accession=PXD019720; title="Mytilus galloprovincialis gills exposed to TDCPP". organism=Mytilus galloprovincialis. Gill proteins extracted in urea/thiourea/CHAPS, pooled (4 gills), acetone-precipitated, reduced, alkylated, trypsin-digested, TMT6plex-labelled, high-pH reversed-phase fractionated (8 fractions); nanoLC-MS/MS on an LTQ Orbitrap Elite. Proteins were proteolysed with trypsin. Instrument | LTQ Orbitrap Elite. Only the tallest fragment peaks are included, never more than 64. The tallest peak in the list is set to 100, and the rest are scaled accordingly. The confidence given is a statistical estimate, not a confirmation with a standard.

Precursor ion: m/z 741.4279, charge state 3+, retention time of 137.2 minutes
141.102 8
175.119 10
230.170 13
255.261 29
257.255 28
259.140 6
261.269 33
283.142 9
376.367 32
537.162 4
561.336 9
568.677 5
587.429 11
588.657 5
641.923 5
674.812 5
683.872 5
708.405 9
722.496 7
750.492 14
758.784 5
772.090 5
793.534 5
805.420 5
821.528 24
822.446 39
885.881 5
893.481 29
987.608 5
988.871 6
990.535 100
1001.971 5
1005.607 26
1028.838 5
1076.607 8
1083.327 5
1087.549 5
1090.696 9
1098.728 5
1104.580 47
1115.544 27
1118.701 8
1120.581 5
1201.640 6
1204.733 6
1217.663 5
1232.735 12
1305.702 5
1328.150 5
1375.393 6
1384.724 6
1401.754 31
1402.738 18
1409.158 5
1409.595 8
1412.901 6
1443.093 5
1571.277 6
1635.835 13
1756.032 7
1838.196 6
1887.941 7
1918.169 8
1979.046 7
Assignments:
  175.119 y(1) +R
  561.336 y(5)
  708.405 y(6) +F
  822.446 y(7) +N
  893.481 y(8) +A
  990.535 y(9) +P
  1104.580 y(10) +N
  1217.663 y(11) +I
  1401.754 y(13) +PS
  1635.835 y(15) +YA
  587.429 b(1) +(tmt)-K(tmt)
  750.492 b(2) +Y
  821.528 b(3) +A
  1005.607 b(5) +PS
  1118.701 b(6) +I
  1232.735 b(7) +N
  259.140 y(2)-NH3
  805.420 y(7)-NH3
  1087.549 y(10)-NH3
  1384.724 y(13)-NH3
  987.608 b(5)-H2O
  722.496 a(2)
  793.534 a(3)
  1090.696 a(6)
  283.142 internal-NPA
  230.170 intact tag
Top hit: (tmt)-K(tmt)YAPSINPANFTALTR
Estimated confidence: 0.99
Mass error: -0.3 ppm
Bonds covered: 11 of 15
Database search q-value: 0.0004
Taxon: Mytilus galloprovincialis
Measured neutral mass: 2221.262 Da